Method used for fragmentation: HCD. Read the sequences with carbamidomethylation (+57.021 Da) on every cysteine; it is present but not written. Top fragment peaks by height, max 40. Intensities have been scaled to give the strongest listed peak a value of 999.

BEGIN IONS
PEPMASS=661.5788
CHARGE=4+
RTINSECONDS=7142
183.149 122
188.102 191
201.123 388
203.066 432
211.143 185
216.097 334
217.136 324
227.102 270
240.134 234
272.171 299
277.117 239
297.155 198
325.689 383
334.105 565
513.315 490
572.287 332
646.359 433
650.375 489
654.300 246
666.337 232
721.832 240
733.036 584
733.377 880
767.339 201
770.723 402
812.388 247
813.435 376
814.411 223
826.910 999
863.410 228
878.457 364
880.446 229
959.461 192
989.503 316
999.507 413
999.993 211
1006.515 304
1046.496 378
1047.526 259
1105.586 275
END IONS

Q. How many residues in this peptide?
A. Its length is 23 residues.

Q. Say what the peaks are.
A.
y2 +PR	272.17
y5 +GAI	513.32
y6 +H	650.38
y6^2+	325.69
y7 +Y	813.44
y8 +W	999.51
y14^2+	826.91
y17^3+ +SEK	666.34
y19^3+ +SI	733.04
y20^3+ +I	770.72
y21^3+ +M	814.41
b2 +SD	203.07
b3 +M	334.11
int. PL-CO	183.15
int. IS	201.12
int. PL	211.14
y19^3+ iso1	733.38

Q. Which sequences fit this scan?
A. SDMISISEKPLAEQDWYHGAIPR
Probability: 99%

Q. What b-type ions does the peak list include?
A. b2 and b3.

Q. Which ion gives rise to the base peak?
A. The signal at m/z 826.910 corresponds to y14^2+, namely the last 14 residues (PLAEQDWYHGAIPR), charge 2+.